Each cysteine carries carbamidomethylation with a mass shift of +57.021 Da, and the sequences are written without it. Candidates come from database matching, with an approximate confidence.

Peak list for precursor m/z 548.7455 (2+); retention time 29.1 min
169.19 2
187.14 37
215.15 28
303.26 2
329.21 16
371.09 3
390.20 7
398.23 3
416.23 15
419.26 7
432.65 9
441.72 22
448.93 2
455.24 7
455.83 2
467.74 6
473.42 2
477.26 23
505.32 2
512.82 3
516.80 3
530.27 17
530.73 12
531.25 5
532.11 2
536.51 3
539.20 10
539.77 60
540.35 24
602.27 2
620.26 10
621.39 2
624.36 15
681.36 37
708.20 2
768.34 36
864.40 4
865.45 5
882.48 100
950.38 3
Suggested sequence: DVNSGFSGGEK
Certainty: 99%
Elemental formula: C45H69N13O19
Calculated monoisotopic mass: 1095.4833 Da
Intensity explained: 80%
Bonds covered: 7 of 10
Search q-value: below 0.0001
Fragment annotation:
ion	m/z
a2+	187.14
b2+	215.15
b3+	329.21
y4+	390.20
b4-H2O+	398.23
b4+	416.23
y9-H2O++	432.65
y9++	441.72
b5-H2O+	455.24
y5+	477.26
parent-H2O++	539.77
b6-H2O+	602.27
b6+	620.26
b6+ isotope	621.39
y6+	624.36
y7+	681.36
y8+	768.34
y9-H2O+	864.40
y9-NH3+	865.45
y9+	882.48
b10+	950.38

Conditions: The sample analysed here came from Prymnesium parvum. Digestion of the proteins employed trypsin. Recorded with CID fragmentation (instrument: Orbitrap Fusion). Fragment masses are of low resolution, good to about 0.5 m/z.